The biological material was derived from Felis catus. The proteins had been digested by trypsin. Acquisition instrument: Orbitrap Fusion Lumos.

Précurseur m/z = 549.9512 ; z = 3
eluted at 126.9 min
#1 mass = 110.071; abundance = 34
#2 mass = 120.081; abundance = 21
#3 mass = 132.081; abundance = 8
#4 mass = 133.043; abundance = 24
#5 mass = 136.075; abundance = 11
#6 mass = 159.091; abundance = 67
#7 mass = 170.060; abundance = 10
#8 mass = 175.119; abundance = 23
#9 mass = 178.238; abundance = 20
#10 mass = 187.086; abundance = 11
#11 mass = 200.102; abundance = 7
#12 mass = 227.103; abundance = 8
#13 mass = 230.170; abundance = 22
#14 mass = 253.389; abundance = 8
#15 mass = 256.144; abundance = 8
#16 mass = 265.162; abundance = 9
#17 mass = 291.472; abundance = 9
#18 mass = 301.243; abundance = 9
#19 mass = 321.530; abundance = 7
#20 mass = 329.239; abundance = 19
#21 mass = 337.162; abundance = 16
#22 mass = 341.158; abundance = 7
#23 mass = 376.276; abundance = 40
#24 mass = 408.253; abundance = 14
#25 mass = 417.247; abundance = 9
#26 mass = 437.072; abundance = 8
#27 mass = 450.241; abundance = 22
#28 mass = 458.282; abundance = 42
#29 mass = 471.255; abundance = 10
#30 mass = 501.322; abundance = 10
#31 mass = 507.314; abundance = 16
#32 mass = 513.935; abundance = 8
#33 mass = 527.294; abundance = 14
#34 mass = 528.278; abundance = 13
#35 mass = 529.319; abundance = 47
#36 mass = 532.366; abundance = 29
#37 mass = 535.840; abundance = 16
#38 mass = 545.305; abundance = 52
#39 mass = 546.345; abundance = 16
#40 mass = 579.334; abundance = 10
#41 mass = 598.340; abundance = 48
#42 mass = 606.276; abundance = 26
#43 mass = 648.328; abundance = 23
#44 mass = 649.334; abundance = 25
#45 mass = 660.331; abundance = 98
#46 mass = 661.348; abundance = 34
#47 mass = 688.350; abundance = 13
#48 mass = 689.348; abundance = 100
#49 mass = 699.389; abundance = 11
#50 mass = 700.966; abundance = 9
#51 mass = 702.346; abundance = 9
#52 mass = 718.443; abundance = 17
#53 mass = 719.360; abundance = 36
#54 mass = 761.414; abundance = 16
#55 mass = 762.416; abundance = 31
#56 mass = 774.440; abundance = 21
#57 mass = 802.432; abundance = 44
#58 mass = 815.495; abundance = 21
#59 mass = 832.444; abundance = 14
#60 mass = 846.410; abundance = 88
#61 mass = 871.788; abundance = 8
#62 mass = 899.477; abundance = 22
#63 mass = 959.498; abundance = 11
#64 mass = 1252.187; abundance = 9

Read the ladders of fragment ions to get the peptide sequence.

Converting the precursor at m/z 549.9512 (3+) to neutral mass gives 1646.832 Da.

The y series goes from the C-terminus, and its starting value is water plus a proton (19.018):
y1 175.119: +156.101 = R
y3 417.247: +242.128 = maybe E + L/I; order not shown
y4 545.305: +128.058 = Q
y5 660.331: +115.026 = D
y6 846.410: +186.079 = W
y7 959.498: +113.088 = L/I
Gap from the last y ion to MH+: 688.34 = an unassigned stretch

b series read N-terminus first; origin at a proton (1.007):
b1 329.239: +328.232 = V with the terminal +229.16
b2 458.282: +129.043 = E
b3 529.319: +71.037 = A
b4 689.348: +160.029 = C(+57.02)
b5 802.432: +113.084 = L/I

That gives [+229.1629]-VEAC[+57.0215]LWDQ[242.128]R; these steps do not settle the rest. Read L as L or I.

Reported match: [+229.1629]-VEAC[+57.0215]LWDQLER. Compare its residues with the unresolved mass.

242.128: LE, 242.127 by calculation
The peptide's calculated mass is 1646.829 Da.

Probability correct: 99%
Identified fragments:
C(cam) immonium 133.043
W immonium 159.091
y1 175.119
intact tag 230.170
a1 301.243
b1 329.239
y3 417.247
b2 458.282
a3 501.322
y4-H2O 527.294
y4-NH3 528.278
b3 529.319
y4 545.305
y5 660.331
b4 689.348
a5 774.440
b5 802.432
y6 846.410
y7 959.498